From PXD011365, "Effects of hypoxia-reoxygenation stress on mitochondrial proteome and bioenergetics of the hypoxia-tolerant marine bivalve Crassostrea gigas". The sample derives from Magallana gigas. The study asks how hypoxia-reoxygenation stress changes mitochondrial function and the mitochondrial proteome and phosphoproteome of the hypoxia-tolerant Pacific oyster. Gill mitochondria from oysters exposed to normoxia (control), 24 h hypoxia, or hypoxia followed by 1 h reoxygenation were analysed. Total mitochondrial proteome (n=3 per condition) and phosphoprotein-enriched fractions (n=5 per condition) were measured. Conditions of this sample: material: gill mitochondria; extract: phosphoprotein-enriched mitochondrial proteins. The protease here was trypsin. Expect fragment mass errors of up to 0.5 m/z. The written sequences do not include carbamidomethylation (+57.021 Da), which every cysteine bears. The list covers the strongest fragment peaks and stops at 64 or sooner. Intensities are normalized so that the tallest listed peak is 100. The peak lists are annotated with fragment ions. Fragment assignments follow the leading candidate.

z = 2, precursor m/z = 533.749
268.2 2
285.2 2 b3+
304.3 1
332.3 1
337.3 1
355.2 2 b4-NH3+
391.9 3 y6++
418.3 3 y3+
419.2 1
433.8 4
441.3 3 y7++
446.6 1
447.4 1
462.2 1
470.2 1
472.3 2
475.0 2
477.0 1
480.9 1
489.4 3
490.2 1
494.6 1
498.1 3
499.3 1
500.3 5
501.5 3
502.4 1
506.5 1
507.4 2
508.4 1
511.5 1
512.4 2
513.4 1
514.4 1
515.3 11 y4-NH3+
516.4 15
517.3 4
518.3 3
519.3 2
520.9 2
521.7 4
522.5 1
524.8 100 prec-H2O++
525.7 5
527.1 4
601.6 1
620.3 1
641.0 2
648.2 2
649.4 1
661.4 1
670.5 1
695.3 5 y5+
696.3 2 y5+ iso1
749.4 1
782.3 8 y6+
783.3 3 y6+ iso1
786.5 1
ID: QGVSYNNER
Estimated probability: 99%
PTMs: none; Molecular formula: C43H67N15O17; Calculated mass: 1065.4839 Da; Share of listed intensity explained: 58%; Bond coverage: 4 of 8; Measured neutral mass: 1065.483 Da